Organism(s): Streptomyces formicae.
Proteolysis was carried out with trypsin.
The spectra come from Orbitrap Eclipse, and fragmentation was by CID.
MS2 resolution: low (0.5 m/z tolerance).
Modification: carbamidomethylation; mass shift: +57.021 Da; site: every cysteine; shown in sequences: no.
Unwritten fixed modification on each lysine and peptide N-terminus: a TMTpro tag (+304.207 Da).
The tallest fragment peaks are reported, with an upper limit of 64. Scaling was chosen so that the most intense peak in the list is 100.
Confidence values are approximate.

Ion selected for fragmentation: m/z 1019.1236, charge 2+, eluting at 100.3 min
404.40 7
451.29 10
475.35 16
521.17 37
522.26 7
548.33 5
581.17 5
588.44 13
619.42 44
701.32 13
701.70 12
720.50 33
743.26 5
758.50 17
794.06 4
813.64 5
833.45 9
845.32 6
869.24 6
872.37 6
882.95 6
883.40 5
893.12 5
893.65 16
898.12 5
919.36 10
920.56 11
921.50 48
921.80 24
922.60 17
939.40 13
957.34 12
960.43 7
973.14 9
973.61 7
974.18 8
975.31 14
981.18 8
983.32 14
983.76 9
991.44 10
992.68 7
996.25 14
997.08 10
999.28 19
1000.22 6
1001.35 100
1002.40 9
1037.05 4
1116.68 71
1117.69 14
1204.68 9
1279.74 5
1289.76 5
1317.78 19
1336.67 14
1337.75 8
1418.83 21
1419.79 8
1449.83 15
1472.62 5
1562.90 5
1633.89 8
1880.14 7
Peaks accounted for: y7 (1116.68), b6 (921.50), y3 (619.42), y4 (720.50), b10 (1418.83), b9 (1317.78), b5 (758.50), b2 (475.35), y10 (1449.83), y9 (1336.67), y7 13C (1117.69), b3 (588.44), y1 (451.29), b8 (1204.68), y5 (833.45), y12 (1633.89), y9 13C (1337.75), b10 13C (1419.79), b1 (404.40), y11 (1562.90), y8 (1279.74), a9 (1289.76)
Interpretation: VAILGYPWITPAK, high, 99%
Mods: only the fixed ones
Error: +0.3 ppm
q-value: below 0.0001
Protein match: Putative secreted hydrolase (KY5_0273, A0A291Q0N3)
Location: 186-198
Taxon: Streptomyces formicae
Residues whose order the peaks leave open: P7-W8, P11-A12